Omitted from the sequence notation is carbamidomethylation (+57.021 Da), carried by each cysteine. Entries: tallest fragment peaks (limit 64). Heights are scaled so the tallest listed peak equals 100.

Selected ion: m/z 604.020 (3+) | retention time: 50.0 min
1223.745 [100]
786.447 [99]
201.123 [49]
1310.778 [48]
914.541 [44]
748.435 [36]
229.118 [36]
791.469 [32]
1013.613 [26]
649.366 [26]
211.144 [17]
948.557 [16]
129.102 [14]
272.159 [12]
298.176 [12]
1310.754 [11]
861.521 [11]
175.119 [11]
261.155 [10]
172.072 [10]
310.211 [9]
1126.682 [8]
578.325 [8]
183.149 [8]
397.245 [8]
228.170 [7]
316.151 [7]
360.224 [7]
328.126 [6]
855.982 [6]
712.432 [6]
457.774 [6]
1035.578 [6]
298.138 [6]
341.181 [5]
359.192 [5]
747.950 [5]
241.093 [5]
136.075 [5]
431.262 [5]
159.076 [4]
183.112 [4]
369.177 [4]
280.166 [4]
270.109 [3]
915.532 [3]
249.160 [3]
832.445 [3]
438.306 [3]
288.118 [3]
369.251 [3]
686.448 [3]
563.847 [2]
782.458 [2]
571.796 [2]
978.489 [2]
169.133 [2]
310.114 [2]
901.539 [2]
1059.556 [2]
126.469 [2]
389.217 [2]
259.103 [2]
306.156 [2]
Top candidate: VESALSPLVKPNVSTLR
Conf.: 99%
Next best: nothing close
PTMs: none | Elemental formula: C80H140N22O25 | Explained intensity: 72% | Cleavages seen: 11 of 16 | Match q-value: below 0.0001 | Protein match: Pyrroline-5-carboxylate reductase (SMACR_08891, A0A8S9A3Q4) | Protein positions: 68-84 | Organism: Sordaria macrospora | Precursor neutral mass: 1809.038 Da | Order taken from the database: P11-L16
Peak identities:
1223.745 [100] (y_11)
786.447 [99] (y_7)
201.123 [49] (a_2)
1310.778 [48] (y_12)
914.541 [44] (y_8)
748.435 [36] (?)
229.118 [36] (b_2)
791.469 [32] (y_15++)
1013.613 [26] (y_9)
649.366 [26] (?)
211.144 [17] (internal PL)
948.557 [16] (?)
129.102 [14] (?)
272.159 [12] (internal SAL)
298.176 [12] (internal LSP)
1310.754 [11] (?)
861.521 [11] (?)
175.119 [11] (y_1)
261.155 [10] (?)
172.072 [10] (?)
310.211 [9] (internal PLV)
1126.682 [8] (?)
578.325 [8] (?)
183.149 [8] (internal PL-CO)
397.245 [8] (internal SPLV)
228.170 [7] (internal VK)
316.151 [7] (b_3)
360.224 [7] (?)
328.126 [6] (?)
855.982 [6] (y_16++)
712.432 [6] (y_13++)
457.774 [6] (y_8++)
1035.578 [6] (?)
298.138 [6] (b_3-H2O)
341.181 [5] (?)
359.192 [5] (internal SALS)
747.950 [5] (y_14++)
241.093 [5] (?)
136.075 [5] (?)
431.262 [5] (?)
159.076 [4] (internal SA)
183.112 [4] (?)
369.177 [4] (b_4-H2O)
280.166 [4] (internal LSP-H2O)
270.109 [3] (internal ESA-H2O)
915.532 [3] (?)
249.160 [3] (?)
832.445 [3] (?)
438.306 [3] (internal PLVK)
288.118 [3] (internal ESA)
369.251 [3] (?)
686.448 [3] (?)
563.847 [2] (y_10++)
782.458 [2] (y_15-H2O++)
571.796 [2] (?)
978.489 [2] (?)
169.133 [2] (?)
310.114 [2] (?)
901.539 [2] (?)
1059.556 [2] (?)
126.469 [2] (?)
389.217 [2] (?)
259.103 [2] (?)
306.156 [2] (?)

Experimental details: The sample under study is from Sordaria macrospora. Experimental condition: strain: R19027 (wild type); genotype: wild type; genome: PRJNA391581; material: mycelium; time: 7 days; medium: BMM liquid medium; method: trypsin digestion, pH 8. The proteins underwent trypsin digestion.